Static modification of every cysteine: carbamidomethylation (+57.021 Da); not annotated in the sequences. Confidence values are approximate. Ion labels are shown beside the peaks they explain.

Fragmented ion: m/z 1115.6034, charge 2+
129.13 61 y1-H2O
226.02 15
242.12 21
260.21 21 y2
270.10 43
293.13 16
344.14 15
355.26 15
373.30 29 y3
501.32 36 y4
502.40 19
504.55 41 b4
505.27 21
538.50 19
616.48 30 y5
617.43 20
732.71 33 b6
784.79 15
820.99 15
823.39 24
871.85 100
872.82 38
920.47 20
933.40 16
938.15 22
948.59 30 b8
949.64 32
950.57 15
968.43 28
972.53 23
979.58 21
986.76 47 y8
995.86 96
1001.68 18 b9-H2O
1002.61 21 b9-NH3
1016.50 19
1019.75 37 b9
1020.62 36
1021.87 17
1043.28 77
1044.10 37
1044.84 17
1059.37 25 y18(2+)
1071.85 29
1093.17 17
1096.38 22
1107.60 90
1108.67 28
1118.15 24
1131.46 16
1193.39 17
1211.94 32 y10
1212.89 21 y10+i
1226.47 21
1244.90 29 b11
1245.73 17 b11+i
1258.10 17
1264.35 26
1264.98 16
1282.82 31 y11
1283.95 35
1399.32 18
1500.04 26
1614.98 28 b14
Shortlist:
  LKFDLDTDAPQEKLDQLLK - 0.99
PTMs: none; Bonds covered: 10 of 18; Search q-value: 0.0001; Source protein: OsmC family protein (BK022_15310, A0A1S1NZ19); Position in protein: 126-144; Species: Methylorubrum extorquens; Neutral mass: 2229.192 Da; Stretches of unproven order: K2-D4, L5-D6, T7-D8, P10-Q11, E12-L14, L18-K19

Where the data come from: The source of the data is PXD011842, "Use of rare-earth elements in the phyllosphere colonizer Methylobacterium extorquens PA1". Taxonomy: Methylorubrum extorquens PA1. Conditions of this sample: strain: PA1; material: bacterial cells. Proteins were proteolysed with trypsin. Instrument and fragmentation method: Orbitrap Fusion, HCD. Fragment masses are of low resolution, good to about 0.5 m/z.